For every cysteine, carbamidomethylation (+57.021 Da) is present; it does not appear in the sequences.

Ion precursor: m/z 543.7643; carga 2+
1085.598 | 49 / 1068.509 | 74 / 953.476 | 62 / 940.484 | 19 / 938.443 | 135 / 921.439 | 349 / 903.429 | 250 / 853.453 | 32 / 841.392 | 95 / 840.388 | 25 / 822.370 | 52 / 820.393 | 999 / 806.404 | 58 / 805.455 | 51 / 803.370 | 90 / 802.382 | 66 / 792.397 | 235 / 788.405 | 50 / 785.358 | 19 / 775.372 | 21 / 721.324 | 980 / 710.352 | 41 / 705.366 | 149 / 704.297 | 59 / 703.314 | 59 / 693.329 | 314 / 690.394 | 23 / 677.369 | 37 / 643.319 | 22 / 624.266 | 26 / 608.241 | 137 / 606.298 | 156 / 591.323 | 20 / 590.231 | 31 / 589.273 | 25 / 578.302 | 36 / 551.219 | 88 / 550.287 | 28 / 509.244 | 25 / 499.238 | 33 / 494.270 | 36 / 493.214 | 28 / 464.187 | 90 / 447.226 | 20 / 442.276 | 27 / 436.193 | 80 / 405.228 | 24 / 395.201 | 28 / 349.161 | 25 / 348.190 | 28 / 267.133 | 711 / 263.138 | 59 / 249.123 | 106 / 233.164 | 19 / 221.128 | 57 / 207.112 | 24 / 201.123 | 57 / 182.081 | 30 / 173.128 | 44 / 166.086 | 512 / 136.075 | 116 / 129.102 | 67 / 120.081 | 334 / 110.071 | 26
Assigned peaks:
y1 +F 166.086
y2 +T 267.133
b4 464.187
b5 +S 551.219
b6 +G 608.241
b7 +L 721.324
b8 +V 820.393
b9 +T 921.439
y2-H2O 249.123
y3-H2O 348.190
y9-H2O 953.476
b6-H2O 590.231
b7-H2O 703.314
b7-NH3 704.297
b8-H2O 802.382
b8-NH3 803.370
b9-H2O 903.429
a4 436.193
a7 693.329
a8 792.397
internal-VT-CO 173.128
internal-VT 201.123
internal-PNH 349.161
internal-HSGL 395.201
internal-PNHSG 493.214
internal-PNHSGL 606.298
immonium H 110.071
immonium F 120.081
Possible identities:
#1 DPNHSGLVTF - secure, 99%
Modified residues: none
Elemental formula: C48H71N13O16
Matched intensity: 79%
Bonds covered: 6 of 9
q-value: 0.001
Residues the ladder does not order: D1-H4

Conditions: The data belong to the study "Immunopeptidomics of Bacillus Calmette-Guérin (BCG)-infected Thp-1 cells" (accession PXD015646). Sample details: organism: Homo sapiens infected with Mycobacterium bovis BCG; strain: THP-1; material: macrophage-like cells (PMA-differentiated); treatment: infection with BCG-GFP; extract: HLA class I-bound peptides (W6/32 immunoprecipitation); fraction: pooled odd HPLC fractions. The analysis was done without digesting the sample with a protease. Instrument used: Orbitrap Fusion Lumos.